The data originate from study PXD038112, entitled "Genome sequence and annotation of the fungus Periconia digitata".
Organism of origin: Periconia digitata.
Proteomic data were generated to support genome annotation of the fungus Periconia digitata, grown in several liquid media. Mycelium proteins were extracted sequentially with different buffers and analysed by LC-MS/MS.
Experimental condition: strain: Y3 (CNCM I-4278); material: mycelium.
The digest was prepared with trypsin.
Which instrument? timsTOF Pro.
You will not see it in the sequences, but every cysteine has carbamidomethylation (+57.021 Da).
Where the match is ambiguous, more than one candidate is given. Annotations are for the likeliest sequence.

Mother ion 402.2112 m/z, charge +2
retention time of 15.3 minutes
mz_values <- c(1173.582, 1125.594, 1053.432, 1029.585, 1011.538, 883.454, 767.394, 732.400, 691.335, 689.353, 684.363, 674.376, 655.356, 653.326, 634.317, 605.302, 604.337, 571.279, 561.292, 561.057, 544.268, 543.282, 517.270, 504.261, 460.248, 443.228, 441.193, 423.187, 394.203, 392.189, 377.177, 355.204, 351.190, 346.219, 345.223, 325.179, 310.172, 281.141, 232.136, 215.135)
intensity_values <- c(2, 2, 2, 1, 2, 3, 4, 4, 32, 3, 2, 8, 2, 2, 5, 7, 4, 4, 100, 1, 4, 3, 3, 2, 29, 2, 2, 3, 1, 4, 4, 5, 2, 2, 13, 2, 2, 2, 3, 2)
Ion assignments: a(2)+ 215.14, y(2)+ 232.14, y(3)+ 345.22, b(4)-H2O+ 441.19, y(4)-NH3+ 443.23, y(4)+ 460.25, y(5)-H2O+ 543.28, y(5)-NH3+ 544.27, y(5)+ 561.29, y(6)+ 674.38
Match: ELTDLGR - confident, 99%
Molecular formula: C33H58N10O13
Monoisotopic mass: 802.4185 Da
Matched intensity: 60%
Cleavages seen: 5 of 6
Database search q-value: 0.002
Order taken from the database: G6-R7